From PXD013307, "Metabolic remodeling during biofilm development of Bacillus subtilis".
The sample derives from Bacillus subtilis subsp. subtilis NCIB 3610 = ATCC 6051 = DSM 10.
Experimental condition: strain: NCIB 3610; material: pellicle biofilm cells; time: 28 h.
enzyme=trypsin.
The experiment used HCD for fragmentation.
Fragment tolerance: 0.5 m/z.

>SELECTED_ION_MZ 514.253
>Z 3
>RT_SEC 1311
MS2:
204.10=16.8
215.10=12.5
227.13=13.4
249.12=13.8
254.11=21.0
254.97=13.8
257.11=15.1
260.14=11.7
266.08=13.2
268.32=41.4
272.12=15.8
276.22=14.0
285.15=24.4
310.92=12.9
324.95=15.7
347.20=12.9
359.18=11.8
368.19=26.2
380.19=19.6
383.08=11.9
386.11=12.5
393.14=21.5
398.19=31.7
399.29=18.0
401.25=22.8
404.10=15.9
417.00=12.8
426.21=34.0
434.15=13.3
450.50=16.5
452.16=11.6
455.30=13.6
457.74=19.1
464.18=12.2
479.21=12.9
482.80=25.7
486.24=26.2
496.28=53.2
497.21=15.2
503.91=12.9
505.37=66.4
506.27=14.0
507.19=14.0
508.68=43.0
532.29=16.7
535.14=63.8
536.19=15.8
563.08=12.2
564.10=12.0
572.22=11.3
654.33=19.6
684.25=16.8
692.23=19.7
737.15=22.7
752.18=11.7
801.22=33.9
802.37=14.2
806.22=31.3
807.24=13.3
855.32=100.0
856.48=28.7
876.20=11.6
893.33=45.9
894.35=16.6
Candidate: HFIHISNC[Carbamidomethyl]QQTR
Assignment confidence: firm, 99%
Modifications: carbamidomethylation on C8 | Theoretical neutral mass: 1539.7365 Da | Matched intensity: 41% | Backbone bonds with an ion: 9 of 11 | Organism: Bacillus subtilis | Precursor neutral mass: 1539.737 Da | Order not fixed by the main ion series: H1-F2, T11-R12
Peak identities: 276.22 = y2+, 404.10 = y3+, 532.29 = y4+, 692.23 = y5+, 806.22 = y6+, 893.33 = y7+, 503.91 = y8++, 572.22 = y9++, 285.15 = b2+, 398.19 = b3+, 535.14 = b4+, 268.32 = b4++, 368.19 = b6++, 505.37 = b8++, 386.11 = y3-H2O+, 496.28 = b8-H2O++, 257.11 = a2+, 380.19 = b3-H2O+ or b9+++, 536.19 = b4+ isotope, 807.24 = y6+ isotope, 894.35 = y7+ isotope